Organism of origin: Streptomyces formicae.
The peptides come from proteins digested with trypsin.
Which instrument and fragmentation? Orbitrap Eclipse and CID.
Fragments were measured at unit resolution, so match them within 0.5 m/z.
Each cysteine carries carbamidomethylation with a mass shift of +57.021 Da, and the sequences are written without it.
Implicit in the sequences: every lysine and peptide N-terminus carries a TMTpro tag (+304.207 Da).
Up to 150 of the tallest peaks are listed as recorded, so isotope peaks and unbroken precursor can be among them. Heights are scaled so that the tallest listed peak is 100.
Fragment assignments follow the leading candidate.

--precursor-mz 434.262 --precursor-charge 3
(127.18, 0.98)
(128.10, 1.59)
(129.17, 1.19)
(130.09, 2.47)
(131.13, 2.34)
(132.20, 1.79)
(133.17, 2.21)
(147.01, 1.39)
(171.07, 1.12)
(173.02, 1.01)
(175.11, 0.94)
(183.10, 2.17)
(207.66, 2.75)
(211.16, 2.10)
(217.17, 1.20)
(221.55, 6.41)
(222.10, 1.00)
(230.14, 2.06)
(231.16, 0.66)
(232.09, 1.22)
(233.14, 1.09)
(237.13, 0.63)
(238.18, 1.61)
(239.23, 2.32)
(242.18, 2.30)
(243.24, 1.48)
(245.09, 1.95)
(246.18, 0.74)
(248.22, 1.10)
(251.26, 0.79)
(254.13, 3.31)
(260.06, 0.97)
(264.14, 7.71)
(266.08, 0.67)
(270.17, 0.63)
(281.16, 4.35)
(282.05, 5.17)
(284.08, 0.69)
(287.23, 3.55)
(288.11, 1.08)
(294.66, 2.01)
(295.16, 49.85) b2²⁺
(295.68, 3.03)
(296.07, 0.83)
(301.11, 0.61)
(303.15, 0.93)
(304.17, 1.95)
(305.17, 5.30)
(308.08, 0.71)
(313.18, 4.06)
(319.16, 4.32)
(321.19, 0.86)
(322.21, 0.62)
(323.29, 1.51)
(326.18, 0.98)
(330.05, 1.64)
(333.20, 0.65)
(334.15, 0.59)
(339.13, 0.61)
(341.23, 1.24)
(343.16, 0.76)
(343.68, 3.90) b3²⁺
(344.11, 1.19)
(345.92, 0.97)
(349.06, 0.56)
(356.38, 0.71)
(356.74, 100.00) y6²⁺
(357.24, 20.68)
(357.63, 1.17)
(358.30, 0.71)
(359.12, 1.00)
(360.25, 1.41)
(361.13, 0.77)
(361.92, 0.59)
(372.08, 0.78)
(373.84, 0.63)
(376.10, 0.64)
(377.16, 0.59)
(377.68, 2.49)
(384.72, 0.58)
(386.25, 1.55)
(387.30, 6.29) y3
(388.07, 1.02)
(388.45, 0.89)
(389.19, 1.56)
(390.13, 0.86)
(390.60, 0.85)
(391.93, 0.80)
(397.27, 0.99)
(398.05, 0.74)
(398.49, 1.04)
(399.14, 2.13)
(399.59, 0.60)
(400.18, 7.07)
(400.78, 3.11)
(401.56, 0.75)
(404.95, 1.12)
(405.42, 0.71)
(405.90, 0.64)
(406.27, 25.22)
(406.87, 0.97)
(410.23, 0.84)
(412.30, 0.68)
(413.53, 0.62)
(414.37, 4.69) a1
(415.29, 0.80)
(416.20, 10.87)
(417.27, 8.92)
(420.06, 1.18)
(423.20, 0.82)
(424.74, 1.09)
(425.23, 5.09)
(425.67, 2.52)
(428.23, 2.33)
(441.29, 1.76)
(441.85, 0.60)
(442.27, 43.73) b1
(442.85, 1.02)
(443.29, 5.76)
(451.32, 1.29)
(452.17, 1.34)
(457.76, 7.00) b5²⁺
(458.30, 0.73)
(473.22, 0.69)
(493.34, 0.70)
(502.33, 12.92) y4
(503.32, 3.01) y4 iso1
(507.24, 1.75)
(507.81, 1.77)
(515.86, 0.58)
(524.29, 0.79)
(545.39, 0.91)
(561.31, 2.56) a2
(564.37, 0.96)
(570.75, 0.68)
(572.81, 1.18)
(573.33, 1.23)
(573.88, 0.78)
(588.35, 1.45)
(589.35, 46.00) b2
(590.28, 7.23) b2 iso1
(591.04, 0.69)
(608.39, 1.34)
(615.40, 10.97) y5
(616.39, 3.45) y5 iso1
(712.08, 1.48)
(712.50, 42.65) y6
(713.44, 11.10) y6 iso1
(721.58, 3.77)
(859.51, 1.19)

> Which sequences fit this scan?
HFPLDVLR
Estimated confidence: very strong, 99%

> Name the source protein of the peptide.
Branched-chain acyl-CoA dehydrogenase (KY5_7615, A0A291QME5), residues 41 to 48.

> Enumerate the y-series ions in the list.
y3, y4, y5 and y6.